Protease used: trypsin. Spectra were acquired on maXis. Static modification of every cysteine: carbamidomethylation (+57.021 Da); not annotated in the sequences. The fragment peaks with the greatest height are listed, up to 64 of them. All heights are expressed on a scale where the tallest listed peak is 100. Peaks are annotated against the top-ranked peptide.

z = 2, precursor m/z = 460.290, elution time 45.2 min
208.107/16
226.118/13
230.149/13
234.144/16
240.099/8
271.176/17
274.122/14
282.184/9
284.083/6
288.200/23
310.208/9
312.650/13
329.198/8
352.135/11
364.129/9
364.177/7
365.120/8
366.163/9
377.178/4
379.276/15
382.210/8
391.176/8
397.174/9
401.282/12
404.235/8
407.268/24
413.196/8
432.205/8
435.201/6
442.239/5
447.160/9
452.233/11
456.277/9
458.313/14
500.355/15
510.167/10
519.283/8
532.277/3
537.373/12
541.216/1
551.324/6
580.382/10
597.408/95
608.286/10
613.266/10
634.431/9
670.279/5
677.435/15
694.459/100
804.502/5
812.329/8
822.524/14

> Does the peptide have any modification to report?
No reportable modification.

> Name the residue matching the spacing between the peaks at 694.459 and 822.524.
Delta = 128.065; match: glutamine (Q) (residue mass 128.059).

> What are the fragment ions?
[(288.200, "y_2 +IR"), (401.282, "y_3 +L"), (500.355, "y_4 +V"), (597.408, "y_5 +P"), (694.459, "y_6 +P"), (822.524, "y_7 +Q"), (226.118, "b_2 +PQ"), (519.283, "b_5 +PPV"), (271.176, "y_2-NH3"), (580.382, "y_5-NH3"), (677.435, "y_6-NH3"), (208.107, "b_2-H2O")]

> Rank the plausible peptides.
PQPPVLIR (firm, 99%)

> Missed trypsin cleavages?
None were missed.

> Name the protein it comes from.
Protein LUTEIN DEFICIENT 5, chloroplastic (CYP97A3, Q93VK5), residues 439 to 446 (shared; other genes: 1).